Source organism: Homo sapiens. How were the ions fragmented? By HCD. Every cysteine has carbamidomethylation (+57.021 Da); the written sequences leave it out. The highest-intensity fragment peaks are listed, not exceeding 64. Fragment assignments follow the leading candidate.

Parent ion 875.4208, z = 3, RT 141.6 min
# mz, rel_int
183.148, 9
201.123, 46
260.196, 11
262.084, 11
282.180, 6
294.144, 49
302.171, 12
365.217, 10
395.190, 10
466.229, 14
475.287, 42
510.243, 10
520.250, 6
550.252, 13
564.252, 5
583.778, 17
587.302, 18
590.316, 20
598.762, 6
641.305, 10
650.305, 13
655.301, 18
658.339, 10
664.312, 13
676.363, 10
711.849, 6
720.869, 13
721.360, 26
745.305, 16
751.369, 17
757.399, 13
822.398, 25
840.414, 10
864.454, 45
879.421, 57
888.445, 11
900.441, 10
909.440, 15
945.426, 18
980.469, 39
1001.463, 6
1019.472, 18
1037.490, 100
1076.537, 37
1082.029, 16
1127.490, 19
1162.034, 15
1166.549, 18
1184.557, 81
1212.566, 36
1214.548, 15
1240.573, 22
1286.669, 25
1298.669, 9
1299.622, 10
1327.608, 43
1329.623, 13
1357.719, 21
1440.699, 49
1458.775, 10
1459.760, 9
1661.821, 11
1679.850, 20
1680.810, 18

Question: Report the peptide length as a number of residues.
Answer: 24 residues.

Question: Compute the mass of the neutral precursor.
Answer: 2623.241 Da. Working: subtract the proton mass 1.00728 from the m/z, then multiply by 3.

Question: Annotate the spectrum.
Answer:
* 260.196 = y2+
* 475.287 = y4+
* 590.316 = y5+
* 721.360 = y6+
* 822.398 = y7+
* 879.421 = y8+
* 980.469 = y9+
* 1037.490 = y10+
* 1184.557 = y11+
* 1679.850 = y16+
* 840.414 = y16++
* 1082.029 = y20++
* 1162.034 = y21++
* 1212.566 = y22++
* 201.123 = b2+
* 302.171 = b3+
* 945.426 = b8+
* 1327.608 = b12+
* 664.312 = b12++
* 1440.699 = b13+
* 1019.472 = y10-H2O+
* 510.243 = y10-H2O++
* 1166.549 = y11-H2O+
* 583.778 = y11-H2O++
* 1661.821 = y16-H2O+
* 900.441 = y17-NH3++
* 598.762 = b11-H2O++
* 655.301 = b12-H2O++
* 711.849 = b13-H2O++
* 262.084 = int. TC

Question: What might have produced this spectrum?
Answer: SLTCAQFHPDGLIFGTGTMDSQIK (confident)

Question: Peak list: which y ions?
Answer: y2, y4, y5, y6, y7, y8, y9, y10, y11, y16, y20, y21 and y22.

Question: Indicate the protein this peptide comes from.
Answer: Pre-mRNA-processing factor 19 (PRPF19, Q9UMS4), residues 352 to 375.

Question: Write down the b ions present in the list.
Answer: b2, b3, b8, b12 and b13.

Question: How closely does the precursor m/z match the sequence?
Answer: m/z (calc) = 875.4210; error = -0.2 ppm.